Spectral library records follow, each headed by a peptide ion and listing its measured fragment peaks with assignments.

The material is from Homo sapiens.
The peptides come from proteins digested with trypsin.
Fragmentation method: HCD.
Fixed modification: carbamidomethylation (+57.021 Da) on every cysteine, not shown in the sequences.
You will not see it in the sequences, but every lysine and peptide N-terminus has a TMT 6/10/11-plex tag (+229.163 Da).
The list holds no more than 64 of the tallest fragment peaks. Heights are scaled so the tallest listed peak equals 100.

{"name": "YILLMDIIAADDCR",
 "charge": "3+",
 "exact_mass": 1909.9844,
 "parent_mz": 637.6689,
 "mz_values": [110.071, 112.087, 115.087, 120.081, 136.076, 139.865, 143.081, 157.133, 158.093, 175.119, 199.181, 201.124, 227.176, 227.919, 228.516, 230.171, 239.111, 243.404, 244.167, 247.075, 248.181, 258.145, 318.124, 335.150, 360.160, 376.277, 393.233, 397.615, 433.294, 450.175, 465.636, 478.323, 506.318, 508.727, 565.204, 572.326, 619.402, 656.487, 694.376, 707.278, 732.487, 811.442, 820.362, 843.078, 863.531, 911.604, 933.451, 934.475, 978.554, 1074.148, 1091.640],
 "intensity_values": [5, 5, 5, 12, 10, 4, 4, 4, 7, 17, 4, 9, 5, 10, 3, 18, 3, 3, 3, 12, 8, 3, 11, 67, 5, 10, 22, 3, 4, 19, 3, 6, 35, 3, 11, 4, 65, 3, 4, 53, 57, 3, 24, 3, 7, 4, 7, 3, 100, 3, 6],
 "ann": ["", "imm(R-NH3)", "internal AA-CO", "", "imm(Y)", "", "internal AA", "", "y1-NH3", "y1", "internal IL-CO", "", "internal IL", "", "", "tag ion", "", "", "", "internal MD", "", "", "y2-NH3", "y2", "internal LMD", "", "b1", "", "", "y3", "", "a2", "b2", "", "y4", "", "b3", "", "", "y6", "b4", "", "y7", "", "b5", "", "y8", "", "b6", "", "b7"]}
Probability correct: 99%

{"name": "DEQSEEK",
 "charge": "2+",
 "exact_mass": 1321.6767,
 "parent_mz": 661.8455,
 "mz_values": [112.087, 116.070, 157.133, 158.093, 158.129, 173.150, 175.119, 175.156, 186.153, 188.159, 229.129, 230.170, 246.156, 248.181, 273.212, 287.193, 330.235, 340.162, 345.197, 358.231, 375.200, 376.275, 410.199, 446.245, 474.239, 487.310, 491.268, 505.318, 518.257, 574.303, 602.299, 619.307, 634.362, 646.843, 647.301, 652.844, 653.334, 676.328, 689.330, 690.348, 718.339, 721.392, 790.378, 800.371, 801.385, 818.372, 831.448, 832.433, 849.454, 919.419, 920.441, 947.417, 960.495, 965.422, 978.493, 1049.488, 1077.467, 1093.529, 1147.561, 1148.538, 1164.542, 1165.565, 1166.560, 1168.537],
 "intensity_values": [6, 5, 6, 8, 3, 3, 25, 12, 4, 11, 8, 82, 31, 5, 9, 6, 4, 3, 38, 5, 5, 31, 3, 13, 25, 4, 3, 22, 8, 10, 21, 7, 8, 3, 19, 13, 11, 9, 13, 4, 15, 23, 10, 4, 5, 25, 5, 4, 11, 8, 4, 25, 4, 20, 18, 4, 10, 19, 9, 25, 10, 82, 100, 15],
 "ann": ["", "", "", "", "", "", "", "", "", "", "", "tag ion", "", "", "", "", "", "", "b1", "", "", "y1", "", "a2", "b2", "y2-H2O", "", "y2", "", "a3", "b3", "", "y3", "", "", "p-H2O(2+)", "p-NH3(2+)", "", "b4", "", "", "y4", "a5", "", "", "b5", "y5-H2O", "", "y5", "a6", "", "b6", "", "", "y6", "", "", "", "", "", "", "", "", ""]}
Probability correct: 99%

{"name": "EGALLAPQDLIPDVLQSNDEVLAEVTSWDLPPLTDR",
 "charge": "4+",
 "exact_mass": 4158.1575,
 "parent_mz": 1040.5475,
 "mz_values": [115.087, 120.081, 159.092, 175.119, 201.123, 213.087, 226.119, 227.912, 230.171, 284.161, 312.155, 324.120, 341.146, 349.695, 357.119, 376.276, 389.965, 391.193, 394.236, 397.243, 412.183, 425.240, 426.234, 446.155, 454.229, 473.329, 487.271, 488.662, 549.260, 553.299, 567.312, 600.355, 601.328, 638.352, 656.251, 681.358, 685.445, 698.314, 698.384, 713.441, 756.477, 783.474, 784.477, 803.414, 811.469, 926.494, 981.418, 998.443, 1097.517, 1112.578, 1124.615, 1199.605, 1237.697, 1281.633, 1300.652, 1350.779, 1399.736, 1470.755, 1471.789, 1528.767, 1712.886, 1836.168, 2367.929, 3362.030],
 "intensity_values": [3, 6, 5, 15, 3, 16, 10, 13, 5, 4, 14, 6, 76, 4, 3, 4, 3, 6, 3, 4, 10, 4, 3, 3, 8, 7, 12, 3, 4, 7, 4, 22, 8, 4, 3, 6, 4, 5, 62, 51, 4, 4, 100, 4, 24, 7, 4, 7, 9, 7, 22, 9, 14, 4, 11, 8, 5, 5, 5, 4, 5, 4, 4, 5],
 "ann": ["", "", "imm(W)", "y1", "internal VT", "internal PD", "internal PQ", "", "tag ion", "", "internal PDV", "", "internal PQD", "y6(2+)", "", "", "", "y3", "", "", "internal APQD", "internal IPDV", "", "internal SNDE", "internal PQDL", "", "b3", "", "", "internal PDVLQ", "internal PQDLI", "b4", "y5", "", "", "y6-NH3", "a5", "", "y6", "b5", "a6", "", "b6", "", "y7", "y8", "", "", "", "y9", "b9", "y10", "b10", "", "y11", "b11", "", "", "", "y13", "y15", "", "", ""]}
Probability correct: 99%

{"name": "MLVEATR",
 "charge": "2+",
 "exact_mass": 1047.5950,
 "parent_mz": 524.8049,
 "mz_values": [110.071, 112.087, 115.087, 116.071, 120.081, 136.076, 143.118, 156.077, 158.092, 167.093, 169.097, 169.134, 173.092, 175.119, 175.157, 185.093, 187.108, 188.160, 197.129, 213.087, 215.102, 230.170, 245.077, 248.181, 259.140, 311.172, 333.216, 343.254, 345.197, 347.204, 356.691, 359.214, 361.212, 376.276, 428.309, 458.280, 472.297, 474.295, 477.324, 502.795, 503.265, 504.271, 539.341, 573.365, 596.363, 601.340, 621.365, 637.387, 638.390, 649.362, 651.342, 674.411, 688.399, 702.406, 730.389, 736.458, 737.458, 773.442, 779.398, 819.442, 874.468, 890.475, 891.475, 893.486],
 "intensity_values": [93, 21, 11, 11, 19, 48, 26, 43, 34, 12, 10, 81, 7, 99, 7, 10, 9, 8, 20, 13, 8, 100, 12, 8, 20, 10, 11, 8, 8, 26, 8, 10, 24, 69, 7, 14, 15, 45, 9, 10, 14, 16, 8, 31, 9, 13, 11, 55, 66, 8, 8, 9, 20, 57, 10, 10, 27, 19, 9, 14, 10, 24, 58, 36],
 "ann": ["", "imm(R-NH3)", "", "", "", "", "", "", "y1-NH3", "", "", "", "", "y1", "", "", "", "", "", "", "", "tag ion", "", "", "y2-NH3", "", "a1", "", "", "y3", "", "", "b1", "", "", "", "", "b2", "", "", "", "", "", "b3", "", "", "", "", "", "", "", "a4", "y6", "b4", "", "", "", "b5", "", "", "", "", "", ""]}
Probability correct: 99%

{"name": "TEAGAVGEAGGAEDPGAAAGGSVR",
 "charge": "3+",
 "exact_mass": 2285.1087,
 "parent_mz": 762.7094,
 "mz_values": [110.071, 136.076, 141.066, 155.081, 175.118, 186.087, 187.071, 201.087, 203.104, 211.108, 212.103, 217.082, 226.119, 227.906, 227.921, 229.082, 229.130, 230.170, 245.077, 258.108, 270.108, 297.119, 297.156, 315.129, 330.182, 331.218, 341.147, 376.276, 379.716, 412.185, 421.728, 445.278, 460.261, 472.748, 475.265, 522.277, 531.295, 546.299, 572.302, 588.318, 617.336, 631.363, 659.355, 688.374, 712.898, 744.457, 745.394, 754.375, 758.424, 815.444, 825.425, 829.470, 842.345, 842.447, 916.493, 944.487, 957.471, 1015.529, 1086.513, 1129.570, 1214.577, 1271.597, 1367.658, 1444.680],
 "intensity_values": [4, 7, 3, 10, 12, 10, 16, 4, 3, 4, 4, 3, 11, 4, 5, 5, 4, 16, 5, 6, 3, 4, 5, 4, 5, 5, 3, 7, 7, 3, 9, 3, 7, 7, 12, 4, 5, 15, 4, 15, 14, 12, 68, 9, 11, 3, 15, 3, 41, 20, 4, 4, 5, 100, 6, 22, 13, 7, 9, 4, 4, 5, 8, 6],
 "ann": ["", "", "", "internal PG", "y1", "internal AGG", "internal GE", "internal EA", "", "", "", "internal ED-CO", "internal PGA", "", "", "", "y5-H2O(2+)", "tag ion", "internal ED", "internal EAG", "internal DPG", "", "internal PGAA", "internal GEAG", "", "b1", "internal DPGA", "", "", "", "y10(2+)", "", "b2", "", "y5", "", "b3", "y6", "", "b4", "y7", "a5", "b5", "y8", "", "", "y9", "", "b6", "b7", "y10-NH3", "", "", "y10", "a8", "b8", "y11", "b9", "y12", "b11", "y14", "y15", "", "b14"]}
Probability correct: 99%